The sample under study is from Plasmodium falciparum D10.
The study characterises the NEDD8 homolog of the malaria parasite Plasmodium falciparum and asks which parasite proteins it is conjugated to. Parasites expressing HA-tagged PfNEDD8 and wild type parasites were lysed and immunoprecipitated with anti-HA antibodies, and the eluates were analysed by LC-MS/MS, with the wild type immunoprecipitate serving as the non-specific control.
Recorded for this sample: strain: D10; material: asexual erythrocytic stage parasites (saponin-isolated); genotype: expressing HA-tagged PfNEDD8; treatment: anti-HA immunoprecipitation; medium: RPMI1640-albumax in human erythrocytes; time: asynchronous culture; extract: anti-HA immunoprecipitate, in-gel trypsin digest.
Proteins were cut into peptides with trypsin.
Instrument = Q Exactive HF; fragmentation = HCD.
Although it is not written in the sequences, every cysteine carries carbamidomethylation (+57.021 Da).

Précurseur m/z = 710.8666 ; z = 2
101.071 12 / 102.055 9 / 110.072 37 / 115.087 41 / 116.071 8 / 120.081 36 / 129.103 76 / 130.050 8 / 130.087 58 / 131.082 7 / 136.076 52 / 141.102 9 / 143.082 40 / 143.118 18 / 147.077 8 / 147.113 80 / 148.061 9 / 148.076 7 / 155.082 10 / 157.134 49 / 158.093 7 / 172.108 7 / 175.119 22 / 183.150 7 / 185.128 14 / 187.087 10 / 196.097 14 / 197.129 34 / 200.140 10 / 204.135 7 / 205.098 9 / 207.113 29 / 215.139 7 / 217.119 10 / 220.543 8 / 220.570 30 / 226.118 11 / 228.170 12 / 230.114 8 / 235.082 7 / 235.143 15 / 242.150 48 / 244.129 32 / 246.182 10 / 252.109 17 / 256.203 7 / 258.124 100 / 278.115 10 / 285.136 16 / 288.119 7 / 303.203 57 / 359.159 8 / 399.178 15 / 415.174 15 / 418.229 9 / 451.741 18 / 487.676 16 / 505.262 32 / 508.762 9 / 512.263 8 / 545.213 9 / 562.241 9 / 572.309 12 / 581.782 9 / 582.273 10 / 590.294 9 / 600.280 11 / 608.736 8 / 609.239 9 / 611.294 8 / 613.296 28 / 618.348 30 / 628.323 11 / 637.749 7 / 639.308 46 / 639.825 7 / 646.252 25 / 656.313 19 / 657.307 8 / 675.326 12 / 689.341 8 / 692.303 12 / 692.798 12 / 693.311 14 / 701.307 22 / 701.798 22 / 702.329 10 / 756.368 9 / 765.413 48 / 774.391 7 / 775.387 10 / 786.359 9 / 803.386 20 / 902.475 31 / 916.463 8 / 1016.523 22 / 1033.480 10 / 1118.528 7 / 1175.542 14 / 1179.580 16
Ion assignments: 147.11 -> y1, 246.18 -> y2, 303.20 -> y3, 418.23 -> y4, 505.26 -> y5, 618.35 -> y6, 765.41 -> y7, 902.48 -> y8, 451.74 -> y8^2, 1016.52 -> y9, 508.76 -> y9^2, 1179.58 -> y10, 590.29 -> y10^2, 639.83 -> y11^2, 143.08 -> b2, 242.15 -> b3, 656.31 -> b6, 803.39 -> b7, 916.46 -> b8, 1118.53 -> b10, 1175.54 -> b11, 129.10 -> y1-H2O, 130.09 -> y1-NH3, 228.17 -> y2-H2O, 581.78 -> y10-NH3^2, 786.36 -> b7-NH3, 115.09 -> a2, 628.32 -> a6, 775.39 -> a7, 252.11 -> NH internal, 278.12 -> YN internal, 285.14 -> HF internal, 359.16 -> SDGV internal, 399.18 -> NHF internal, 415.17 -> YNH internal, 512.26 -> NHFI internal, 562.24 -> YNHF internal, 110.07 -> imm(H), 120.08 -> imm(F), 136.08 -> imm(Y)
ID: AAVYNHFISDGVK, probability 99%
Monoisotopic mass: 1419.7147 Da
Error: +2.8 ppm
From protein: Complement C3 (C3, Q2UVX4)
Species: Bos taurus
Neutral mass: 1419.719 Da
Order not shown by the fragments: none